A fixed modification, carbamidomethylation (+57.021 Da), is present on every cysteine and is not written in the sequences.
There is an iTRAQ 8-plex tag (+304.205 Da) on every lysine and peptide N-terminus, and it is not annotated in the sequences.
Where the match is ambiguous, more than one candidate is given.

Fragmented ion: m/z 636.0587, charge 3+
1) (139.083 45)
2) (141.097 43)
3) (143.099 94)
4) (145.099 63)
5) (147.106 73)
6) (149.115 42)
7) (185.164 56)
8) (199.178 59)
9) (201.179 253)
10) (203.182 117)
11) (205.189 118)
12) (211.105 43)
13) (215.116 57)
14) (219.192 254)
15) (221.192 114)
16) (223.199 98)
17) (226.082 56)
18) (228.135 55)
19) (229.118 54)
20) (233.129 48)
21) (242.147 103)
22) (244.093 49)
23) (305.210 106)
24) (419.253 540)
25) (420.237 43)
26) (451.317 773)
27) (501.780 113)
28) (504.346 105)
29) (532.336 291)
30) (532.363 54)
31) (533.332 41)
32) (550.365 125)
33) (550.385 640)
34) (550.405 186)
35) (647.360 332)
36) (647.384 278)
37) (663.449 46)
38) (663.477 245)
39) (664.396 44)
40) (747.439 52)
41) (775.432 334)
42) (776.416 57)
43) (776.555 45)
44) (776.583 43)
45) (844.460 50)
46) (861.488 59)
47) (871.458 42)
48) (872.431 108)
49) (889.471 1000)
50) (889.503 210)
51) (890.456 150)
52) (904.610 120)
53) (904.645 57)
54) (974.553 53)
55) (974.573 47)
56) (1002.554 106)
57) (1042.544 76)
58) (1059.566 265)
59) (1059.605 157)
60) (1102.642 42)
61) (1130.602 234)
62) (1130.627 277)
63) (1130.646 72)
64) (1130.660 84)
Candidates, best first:
1. NLDQNIGALLVK (prob. 99%)
Calculated monoisotopic mass: 1905.1509 Da | Error: +1.8 ppm | Cleavages seen: 11 of 11 | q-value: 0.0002 | Organism: Arachis hypogaea | Neutral mass: 1905.154 Da
Annotated peaks: 228.14: internal NI, 229.12: internal LD, 242.15: internal IGA, 244.09: internal DQ, 305.21: cleaved tag, 419.25: b1, 451.32: y1, 504.35: a2, 532.34: b2, 550.39: y2, 647.36: b3, 663.48: y3, 775.43: b4, 776.56: y4, 871.46: b5-H2O, 872.43: b5-NH3, 889.47: b5, 904.61: y6, 974.55: a6, 1002.55: b6, 1042.54: b7-NH3, 1059.57: b7, 1130.60: b8

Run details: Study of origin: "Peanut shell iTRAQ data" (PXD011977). Material from Arachis hypogaea was analysed. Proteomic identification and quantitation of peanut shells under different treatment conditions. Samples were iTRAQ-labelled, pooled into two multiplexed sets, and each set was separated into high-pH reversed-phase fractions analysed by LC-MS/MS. Conditions of this sample: run type: fraction series; material: shell; extract: high-pH reversed-phase peptide fraction; itraq channels: mixed treatment conditions. Cleavage enzyme: trypsin. The experiment used TripleTOF 5600 as its mass spectrometer.